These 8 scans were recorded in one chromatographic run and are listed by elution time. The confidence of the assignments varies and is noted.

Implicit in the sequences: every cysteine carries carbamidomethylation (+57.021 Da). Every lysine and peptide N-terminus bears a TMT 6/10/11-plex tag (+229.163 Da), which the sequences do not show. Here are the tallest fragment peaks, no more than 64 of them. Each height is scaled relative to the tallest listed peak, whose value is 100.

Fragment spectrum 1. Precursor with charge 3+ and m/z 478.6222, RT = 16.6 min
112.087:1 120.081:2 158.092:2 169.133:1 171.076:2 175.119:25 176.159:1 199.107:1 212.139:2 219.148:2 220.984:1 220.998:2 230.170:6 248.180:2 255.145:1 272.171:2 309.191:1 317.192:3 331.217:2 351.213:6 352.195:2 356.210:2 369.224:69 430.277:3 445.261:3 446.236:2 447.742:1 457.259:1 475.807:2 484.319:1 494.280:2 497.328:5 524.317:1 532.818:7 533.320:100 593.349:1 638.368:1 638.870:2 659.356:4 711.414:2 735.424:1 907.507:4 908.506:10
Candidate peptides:
* TYVKDPPR [confident, 98%]
Share of listed intensity explained: 77% | Bonds covered: 7 of 7
Matched peaks: 112.087 immonium R-NH3 | 158.092 y_1-NH3 | 175.119 y_1 | 230.170 cleaved tag | 255.145 y_2-NH3 | 272.171 y_2 | 331.217 b_1 | 351.213 y_3-H2O | 352.195 y_3-NH3 | 369.224 y_3 | 475.807 b_4^2 | 494.280 b_2 | 524.317 b_5-H2O^2 | 533.320 b_5^2 | 593.349 b_3 | 735.424 int(YVKD)

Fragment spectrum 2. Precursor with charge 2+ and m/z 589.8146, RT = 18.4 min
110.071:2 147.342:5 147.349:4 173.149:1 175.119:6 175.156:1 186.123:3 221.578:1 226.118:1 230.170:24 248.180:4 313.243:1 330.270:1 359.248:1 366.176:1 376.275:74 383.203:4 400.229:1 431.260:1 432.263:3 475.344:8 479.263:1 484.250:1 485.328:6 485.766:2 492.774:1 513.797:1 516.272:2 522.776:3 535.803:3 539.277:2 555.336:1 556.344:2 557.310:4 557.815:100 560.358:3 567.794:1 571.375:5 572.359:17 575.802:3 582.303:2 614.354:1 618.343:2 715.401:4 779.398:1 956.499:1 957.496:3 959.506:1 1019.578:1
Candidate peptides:
* GMLM(ox)TPQR [possible, 45%]
* GM(ox)LMTPQR [possible, 40%]
Localization is not certain.
Protein's organism: Oceanidesulfovibrio marinus
Matched peaks for the first candidate: 175.119 y_1 | 230.170 cleaved tag | 383.203 y_3-NH3 | 400.229 y_3 | 484.250 y_4-NH3 | 557.815 precursor-CH4SO^2 | 614.354 b_4-CH4SO | 715.401 b_5-CH4SO | 779.398 b_5

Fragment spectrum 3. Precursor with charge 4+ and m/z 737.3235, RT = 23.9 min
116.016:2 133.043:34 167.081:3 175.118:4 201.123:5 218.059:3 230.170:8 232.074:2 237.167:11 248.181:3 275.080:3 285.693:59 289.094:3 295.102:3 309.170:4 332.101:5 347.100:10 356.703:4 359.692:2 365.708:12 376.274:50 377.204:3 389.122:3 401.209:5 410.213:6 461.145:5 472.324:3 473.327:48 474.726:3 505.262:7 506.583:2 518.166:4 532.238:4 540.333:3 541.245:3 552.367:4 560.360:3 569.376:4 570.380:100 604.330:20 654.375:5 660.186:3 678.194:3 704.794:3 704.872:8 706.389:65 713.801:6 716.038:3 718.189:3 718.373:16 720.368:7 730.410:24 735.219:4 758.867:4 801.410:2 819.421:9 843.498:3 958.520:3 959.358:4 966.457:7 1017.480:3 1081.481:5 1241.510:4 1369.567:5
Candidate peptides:
* M(ox)QVNTM(ox)DCQGCGNCADICPPK [confident, 99%]
Share of listed intensity explained: 72% | Bonds covered: 15 of 20 | Protein's organism: Oceanidesulfovibrio marinus
Matched peaks: 133.043 immonium C(cam) | 218.059 int(GC) | 230.170 cleaved tag | 232.074 int(CA) | 237.167 y_2^2 | 275.080 int(NC) | 285.693 y_3^2 | 289.094 int(CQ) | 332.101 int(CGN) | 347.100 int(CAD) | 365.708 y_4^2 | 376.274 y_1 | 377.204 b_1 | 389.122 int(GCGN) | 461.145 int(DCQG) | 473.327 y_2 | 505.262 b_2 | 540.333 b_3-CH4SO | 552.367 y_3-H2O | 570.380 y_3 | 604.330 b_3 | 654.375 b_4-CH4SO | 718.373 b_4 | 730.410 y_4 | 801.410 b_5-H2O | 819.421 b_5 | 843.498 y_5 | 958.520 y_6 | 966.457 b_6 | 1017.480 b_7-CH4SO | 1081.481 b_7 | 1241.510 b_8 | 1369.567 b_9

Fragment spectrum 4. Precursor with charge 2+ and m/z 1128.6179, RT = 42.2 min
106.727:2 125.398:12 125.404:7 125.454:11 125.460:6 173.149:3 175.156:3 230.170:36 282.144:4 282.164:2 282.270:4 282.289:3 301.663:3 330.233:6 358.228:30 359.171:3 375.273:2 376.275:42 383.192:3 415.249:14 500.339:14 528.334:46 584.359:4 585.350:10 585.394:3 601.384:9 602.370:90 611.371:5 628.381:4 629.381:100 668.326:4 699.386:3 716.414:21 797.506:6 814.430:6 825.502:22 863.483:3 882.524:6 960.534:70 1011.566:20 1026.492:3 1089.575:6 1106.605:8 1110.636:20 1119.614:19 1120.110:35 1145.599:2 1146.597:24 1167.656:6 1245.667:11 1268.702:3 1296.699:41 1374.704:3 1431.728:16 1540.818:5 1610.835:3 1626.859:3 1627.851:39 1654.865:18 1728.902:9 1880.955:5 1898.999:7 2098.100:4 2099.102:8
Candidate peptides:
* QGLTPVGEVGEPFNPEK [confident, 99%]
Share of listed intensity explained: 90% | Bonds covered: 14 of 16 | Protein's organism: Oceanidesulfovibrio marinus
Matched peaks: 230.170 cleaved tag | 330.233 a_1 | 358.228 b_1 | 359.171 int(PFN) | 376.275 y_1 | 383.192 int(PVGE) | 415.249 b_2 | 500.339 a_3 | 528.334 b_3 | 584.359 y_3-H2O | 585.350 y_3-NH3 | 601.384 a_4 | 602.370 y_3 | 611.371 b_4-H2O | 629.381 b_4 | 699.386 y_4-NH3 | 716.414 y_4 | 797.506 a_6 | 814.430 y_13^2 | 825.502 b_6 | 863.483 y_5 | 882.524 b_7 | 960.534 y_6 | 1011.566 b_8 | 1089.575 y_7 | 1110.636 b_9 | 1119.614 precursor-H2O^2 | 1120.110 precursor-NH3^2 | 1146.597 y_8 | 1167.656 b_10 | 1245.667 y_9 | 1268.702 a_11 | 1296.699 b_11 | 1374.704 y_10 | 1431.728 y_11 | 1540.818 b_13 | 1610.835 y_13-NH3 | 1626.859 a_14 | 1627.851 y_13 | 1654.865 b_14 | 1728.902 y_14 | 1880.955 b_16 | 1898.999 y_16

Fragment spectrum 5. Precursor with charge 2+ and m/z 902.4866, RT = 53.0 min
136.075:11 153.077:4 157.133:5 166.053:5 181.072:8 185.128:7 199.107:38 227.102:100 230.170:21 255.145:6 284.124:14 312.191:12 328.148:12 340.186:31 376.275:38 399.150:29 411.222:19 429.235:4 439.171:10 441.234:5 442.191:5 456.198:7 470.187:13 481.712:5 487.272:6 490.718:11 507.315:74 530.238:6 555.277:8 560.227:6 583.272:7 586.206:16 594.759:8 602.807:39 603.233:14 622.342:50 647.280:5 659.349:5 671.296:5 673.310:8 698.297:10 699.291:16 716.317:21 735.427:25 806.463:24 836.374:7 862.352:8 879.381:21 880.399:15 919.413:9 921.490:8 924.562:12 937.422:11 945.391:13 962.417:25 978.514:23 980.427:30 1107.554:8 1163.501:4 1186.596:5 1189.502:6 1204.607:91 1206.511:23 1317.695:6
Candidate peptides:
* GAEFMDGILQIGAPR [possible, 60%]
Matched peaks: 230.170 cleaved tag | 255.145 y_2-NH3 | 487.272 b_3 | 659.349 y_12^2 | 880.399 b_6 | 919.413 b_7-H2O | 924.562 y_9 | 937.422 b_7 | 1317.695 y_12

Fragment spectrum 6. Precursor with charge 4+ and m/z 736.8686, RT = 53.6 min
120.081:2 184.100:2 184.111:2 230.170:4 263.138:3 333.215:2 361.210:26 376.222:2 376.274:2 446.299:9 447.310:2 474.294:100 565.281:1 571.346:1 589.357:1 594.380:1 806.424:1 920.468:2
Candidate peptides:
* GYDLQNPVEENIFDM(ox)GPADFAK [probable, 90%]
Share of listed intensity explained: 10% | Bonds covered: 6 of 21
Matched peaks: 120.081 immonium F | 230.170 cleaved tag | 376.274 y_1 | 447.310 y_2 | 565.281 b_3 | 594.380 y_3 | 806.424 b_5 | 920.468 b_6

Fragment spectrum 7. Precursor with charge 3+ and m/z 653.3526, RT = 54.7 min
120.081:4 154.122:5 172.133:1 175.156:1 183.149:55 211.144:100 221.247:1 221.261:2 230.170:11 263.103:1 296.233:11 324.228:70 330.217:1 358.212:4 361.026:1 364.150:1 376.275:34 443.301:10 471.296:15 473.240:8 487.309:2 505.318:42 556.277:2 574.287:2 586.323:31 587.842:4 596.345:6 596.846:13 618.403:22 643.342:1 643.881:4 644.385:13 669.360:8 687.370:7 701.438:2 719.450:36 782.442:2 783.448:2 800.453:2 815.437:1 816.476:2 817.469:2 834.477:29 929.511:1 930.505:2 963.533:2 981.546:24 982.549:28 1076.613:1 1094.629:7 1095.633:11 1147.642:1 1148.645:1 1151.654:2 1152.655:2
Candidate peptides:
* AEADVESVLEAAQGLAR [possible, 60%]
Matched peaks: 230.170 cleaved tag | 669.360 y_7-NH3 | 815.437 y_8

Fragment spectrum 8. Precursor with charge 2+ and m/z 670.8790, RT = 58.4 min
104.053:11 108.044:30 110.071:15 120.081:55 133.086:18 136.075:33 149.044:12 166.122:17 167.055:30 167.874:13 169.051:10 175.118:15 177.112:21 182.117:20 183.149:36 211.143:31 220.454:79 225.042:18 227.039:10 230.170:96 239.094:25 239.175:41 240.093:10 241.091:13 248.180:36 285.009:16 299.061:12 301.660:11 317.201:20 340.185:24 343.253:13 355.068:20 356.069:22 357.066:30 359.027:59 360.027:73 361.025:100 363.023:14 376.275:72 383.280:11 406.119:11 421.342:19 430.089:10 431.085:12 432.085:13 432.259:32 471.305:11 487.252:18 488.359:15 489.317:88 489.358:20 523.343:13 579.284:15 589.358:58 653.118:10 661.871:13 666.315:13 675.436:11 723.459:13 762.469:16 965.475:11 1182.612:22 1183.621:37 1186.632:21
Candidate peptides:
* SMMSWLK [probable, 90%]
Share of listed intensity explained: 18% | Bonds covered: 5 of 6 | Protein's organism: Oceanidesulfovibrio marinus
Matched peaks: 104.053 immonium M | 230.170 cleaved tag | 317.201 b_1 | 376.275 y_1 | 489.358 y_2 | 579.284 b_3 | 661.871 precursor-H2O^2 | 666.315 b_4 | 675.436 y_3 | 762.469 y_4 | 965.475 b_6

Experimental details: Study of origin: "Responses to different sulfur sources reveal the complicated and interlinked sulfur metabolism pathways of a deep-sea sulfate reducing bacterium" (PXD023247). The specimen is from Oceanidesulfovibrio marinus. Sample conditions: run type: fraction series; strain: CS1; material: cells. Protease used: trypsin. The instrument in this experiment was Q Exactive Plus; ions were fragmented by HCD.